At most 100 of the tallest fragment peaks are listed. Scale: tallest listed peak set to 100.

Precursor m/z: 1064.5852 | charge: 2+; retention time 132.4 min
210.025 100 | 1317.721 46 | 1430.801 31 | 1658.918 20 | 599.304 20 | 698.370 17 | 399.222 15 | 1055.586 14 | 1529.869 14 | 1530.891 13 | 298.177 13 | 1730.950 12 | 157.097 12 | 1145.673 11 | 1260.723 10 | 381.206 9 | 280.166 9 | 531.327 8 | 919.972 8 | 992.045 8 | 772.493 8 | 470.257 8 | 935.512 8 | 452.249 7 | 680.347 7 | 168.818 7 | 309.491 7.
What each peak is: 157.10 [a2]; 280.17 [b3-18]; 298.18 [b3]; 381.21 [b4-18]; 399.22 [b4]; 452.25 [b5-18]; 470.26 [b5]; 531.33 [y4]; 599.30 [b6]; 698.37 [b7]; 772.49 [y6]; 1055.59 [parent-18^2+]; 1145.67 [y9]; 1317.72 [y11]; 1430.80 [y12]; 1529.87 [y13]; 1658.92 [y14]
Candidate: SPLTAEVLGDELMKIRDIK, 99%
Modified residues: none
Theoretical neutral mass: 2127.1609 Da
Bond coverage: 9 of 18
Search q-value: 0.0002
Neutral mass: 2127.156 Da
Order taken from the database: S1-L3, G9-D10, E11-M13, K14-I15, R16-K19

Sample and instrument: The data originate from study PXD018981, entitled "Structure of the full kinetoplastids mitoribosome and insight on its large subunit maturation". Species in the dataset: Leishmania tarentolae and Trypanosoma cruzi cruzi. The sample was digested using trypsin. Measured on Q Exactive.